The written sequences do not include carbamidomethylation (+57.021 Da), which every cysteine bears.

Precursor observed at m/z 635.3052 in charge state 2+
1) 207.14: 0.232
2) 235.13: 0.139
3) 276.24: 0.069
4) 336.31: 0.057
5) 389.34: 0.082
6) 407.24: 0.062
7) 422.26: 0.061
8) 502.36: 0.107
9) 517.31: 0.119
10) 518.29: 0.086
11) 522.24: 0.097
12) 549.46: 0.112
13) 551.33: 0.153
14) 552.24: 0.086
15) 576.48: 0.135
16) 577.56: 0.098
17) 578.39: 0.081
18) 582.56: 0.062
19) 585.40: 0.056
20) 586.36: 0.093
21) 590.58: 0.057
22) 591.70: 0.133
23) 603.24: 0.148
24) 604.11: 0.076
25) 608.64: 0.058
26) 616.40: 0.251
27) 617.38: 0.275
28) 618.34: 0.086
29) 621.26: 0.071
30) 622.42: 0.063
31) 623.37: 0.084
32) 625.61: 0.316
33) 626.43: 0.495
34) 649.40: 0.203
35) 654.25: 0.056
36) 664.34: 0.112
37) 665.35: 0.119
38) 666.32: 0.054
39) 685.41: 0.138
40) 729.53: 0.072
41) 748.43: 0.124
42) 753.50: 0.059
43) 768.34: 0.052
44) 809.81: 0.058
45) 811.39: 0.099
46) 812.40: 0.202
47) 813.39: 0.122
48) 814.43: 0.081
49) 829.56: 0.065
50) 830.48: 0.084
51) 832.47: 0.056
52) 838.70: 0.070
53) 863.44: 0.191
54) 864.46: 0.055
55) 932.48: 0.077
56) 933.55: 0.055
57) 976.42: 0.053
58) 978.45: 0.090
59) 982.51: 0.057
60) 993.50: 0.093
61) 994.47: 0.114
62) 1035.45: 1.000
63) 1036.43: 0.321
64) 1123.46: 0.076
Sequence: SFGDDVM[Oxidation]LLEK
Assignment confidence: 0.99
PTMs: oxidation on M7
Monoisotopic mass: 1268.5959 Da
Error: -0.0 ppm
Share of listed intensity explained: 48%
Backbone bonds with an ion: 9 of 10
Order not fixed by the main ion series: S1-F2
Interpreted peaks: 207.14 is a2, 235.13 is b2, 276.24 is y2, 389.34 is y3, 407.24 is b4, 502.36 is y4, 522.24 is b5, 603.24 is b6-18, 604.11 is b6-18 13C, 621.26 is b6, 626.43 is parent-18^2+, 649.40 is y5, 748.43 is y6, 768.34 is b7, 863.44 is y7, 864.46 is y7 13C, 976.42 is b9-18, 978.45 is y8, 994.47 is b9, 1035.45 is y9, 1036.43 is y9 13C, 1123.46 is b10

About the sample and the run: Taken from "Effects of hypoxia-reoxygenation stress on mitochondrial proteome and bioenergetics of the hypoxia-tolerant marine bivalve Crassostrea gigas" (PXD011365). Sample from Magallana gigas. Sample details: material: gill mitochondria; extract: phosphoprotein-enriched mitochondrial proteins. Digestion of the proteins employed trypsin. Fragment masses are of low resolution, good to about 0.5 m/z.